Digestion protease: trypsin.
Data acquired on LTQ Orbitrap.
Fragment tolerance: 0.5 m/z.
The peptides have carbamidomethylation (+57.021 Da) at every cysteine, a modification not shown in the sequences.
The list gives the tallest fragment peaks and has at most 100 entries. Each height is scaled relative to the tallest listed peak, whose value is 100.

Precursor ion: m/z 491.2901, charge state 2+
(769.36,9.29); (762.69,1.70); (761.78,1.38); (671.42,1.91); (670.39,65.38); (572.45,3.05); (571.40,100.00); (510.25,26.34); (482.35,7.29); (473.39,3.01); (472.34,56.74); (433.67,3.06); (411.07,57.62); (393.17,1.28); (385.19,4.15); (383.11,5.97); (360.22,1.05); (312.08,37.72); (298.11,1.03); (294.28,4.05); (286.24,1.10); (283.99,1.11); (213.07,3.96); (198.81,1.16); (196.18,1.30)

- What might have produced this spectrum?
  DPVVVPVTR 99%

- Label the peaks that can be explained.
  213.07 = b2 | 294.28 = b3-H2O | 312.08 = b3 | 383.11 = a4 | 385.19 = y7++ | 411.07 = b4 | 433.67 = y8++ | 472.34 = y4 | 473.39 = y4 13C | 510.25 = b5 | 571.40 = y5 | 572.45 = y5 13C | 670.39 = y6 | 671.42 = y6 13C | 769.36 = y7

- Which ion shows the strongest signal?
  The ion y5 gives the peak at m/z 571.40; it corresponds to the last 5 residues (VPVTR), charge 1+.

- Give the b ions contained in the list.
  b2, b3, b4 and b5.

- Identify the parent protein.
  Os01g0937100 protein (Os01g0937100, Q8S1V0), residues 36 to 44 (other genes whose proteins hold it: 1).

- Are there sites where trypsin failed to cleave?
  None.